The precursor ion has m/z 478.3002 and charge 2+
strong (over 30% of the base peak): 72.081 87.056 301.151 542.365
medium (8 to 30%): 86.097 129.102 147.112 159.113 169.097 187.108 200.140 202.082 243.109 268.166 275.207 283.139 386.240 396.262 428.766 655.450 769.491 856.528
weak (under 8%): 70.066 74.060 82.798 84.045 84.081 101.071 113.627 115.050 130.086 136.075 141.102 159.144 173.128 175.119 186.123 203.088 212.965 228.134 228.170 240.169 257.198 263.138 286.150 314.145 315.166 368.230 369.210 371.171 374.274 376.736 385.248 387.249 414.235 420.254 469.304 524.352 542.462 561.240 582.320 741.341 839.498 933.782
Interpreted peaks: 147.112 is y1 +K; 275.207 is y2 +K; 374.274 is y3 +V; 542.365 is y5 +PA; 655.450 is y6 +I; 769.491 is y7 +N; 385.248 is y7++; 856.528 is y8 +S; 428.766 is y8++; 187.108 is b2 +VS; 301.151 is b3 +N; 414.235 is b4 +I; 582.320 is b6 +PA; 129.102 is y1-H2O; 130.086 is y1-NH3; 257.198 is y2-H2O; 376.736 is y7-NH3++; 839.498 is y8-NH3; 420.254 is y8-NH3++; 169.097 is b2-H2O; 283.139 is b3-H2O; 159.113 is a2; 386.240 is a4; 200.140 is internal NI-CO; 202.082 is internal SN; 228.134 is internal NI; 228.170 is internal VK; 268.166 is internal PAV; 315.166 is internal SNI; 396.262 is internal PAVK; 70.066 is imm. P; 72.081 is imm. V; 84.081 is imm. K-NH3; 86.097 is imm. L/I; 87.056 is imm. N
Hits:
1) VSNIPAVKK, probability 70%
2) VSNLPAVKK, probability 30%
The I/L forms fit the peaks equally well.
Neutral mass: 954.586 Da

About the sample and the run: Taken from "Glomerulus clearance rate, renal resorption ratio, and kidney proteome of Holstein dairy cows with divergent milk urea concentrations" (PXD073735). Material from Bos taurus was analysed. Sample details: strain: German Holstein; material: kidney cortex and medulla; medium: total mixed ration, 15% crude protein. Enzyme: trypsin. The instrument used was Q Exactive HF.